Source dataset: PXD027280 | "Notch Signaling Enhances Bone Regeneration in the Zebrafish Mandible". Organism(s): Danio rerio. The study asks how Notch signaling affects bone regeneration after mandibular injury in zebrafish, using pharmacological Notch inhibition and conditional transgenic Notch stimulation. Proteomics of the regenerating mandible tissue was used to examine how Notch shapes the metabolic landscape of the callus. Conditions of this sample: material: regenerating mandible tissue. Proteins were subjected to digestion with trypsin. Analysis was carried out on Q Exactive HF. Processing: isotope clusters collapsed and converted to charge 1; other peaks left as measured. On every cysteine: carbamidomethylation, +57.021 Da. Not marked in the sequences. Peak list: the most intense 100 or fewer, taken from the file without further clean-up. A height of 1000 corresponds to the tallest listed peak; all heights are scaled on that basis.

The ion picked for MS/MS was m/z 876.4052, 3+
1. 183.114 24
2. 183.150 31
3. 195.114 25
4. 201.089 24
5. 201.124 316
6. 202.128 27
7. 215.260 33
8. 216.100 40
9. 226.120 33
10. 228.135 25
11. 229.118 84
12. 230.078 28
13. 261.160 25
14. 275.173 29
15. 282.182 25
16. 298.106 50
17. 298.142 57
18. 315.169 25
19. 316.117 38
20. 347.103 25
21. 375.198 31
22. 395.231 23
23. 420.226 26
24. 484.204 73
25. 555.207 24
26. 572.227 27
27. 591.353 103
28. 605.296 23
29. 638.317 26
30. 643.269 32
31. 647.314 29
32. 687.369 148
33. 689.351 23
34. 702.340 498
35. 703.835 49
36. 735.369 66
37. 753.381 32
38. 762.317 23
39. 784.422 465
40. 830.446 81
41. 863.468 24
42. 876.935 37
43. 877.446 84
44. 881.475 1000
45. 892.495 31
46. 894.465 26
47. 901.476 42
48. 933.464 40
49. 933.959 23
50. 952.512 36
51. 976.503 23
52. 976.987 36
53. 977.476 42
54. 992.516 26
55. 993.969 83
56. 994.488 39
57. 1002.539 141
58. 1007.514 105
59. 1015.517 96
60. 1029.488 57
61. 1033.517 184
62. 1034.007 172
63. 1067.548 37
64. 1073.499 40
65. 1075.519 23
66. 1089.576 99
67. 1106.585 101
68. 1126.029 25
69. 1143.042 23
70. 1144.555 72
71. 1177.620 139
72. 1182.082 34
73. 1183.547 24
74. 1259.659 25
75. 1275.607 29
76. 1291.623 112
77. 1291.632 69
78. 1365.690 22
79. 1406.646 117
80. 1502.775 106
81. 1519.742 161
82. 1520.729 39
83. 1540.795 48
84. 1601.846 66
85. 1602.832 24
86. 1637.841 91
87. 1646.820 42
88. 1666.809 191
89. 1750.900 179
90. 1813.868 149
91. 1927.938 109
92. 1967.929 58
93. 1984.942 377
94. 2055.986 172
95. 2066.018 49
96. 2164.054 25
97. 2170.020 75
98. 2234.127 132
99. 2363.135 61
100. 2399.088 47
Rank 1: DIDNNAGNFFLDFENAKPTEAER
Confidence: secure, 99%
Other possibilities: none in contention
PTMs: none | Formula: C114H167N31O41 | Monoisotopic mass: 2626.1936 Da | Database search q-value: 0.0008 | Source protein: Uncharacterized protein isoform X1 (fam49ba, A0AC58GH17) | Position in protein: 11-33 | Taxon: Danio rerio | Stretches of unproven order: D1-I2, D3-N4, T19-E20, A21-R23
Assignments: a2 201.124, a2 M+1 202.128, b2 229.118, y3 375.198, b5-NH3 555.207, b5 572.227, y5 605.296, b6 643.269, y6 702.340, y12++ 703.835, y7 830.446, y8 901.476, y9 1015.517, y10 1144.555, y11 1291.632, y12 1406.646, y13 1519.742, y14 1666.809, y15 1813.868, y16 1927.938, y17-NH3 1967.929, y17 1984.942, y18 2055.986, y19 2170.020, y21 2399.088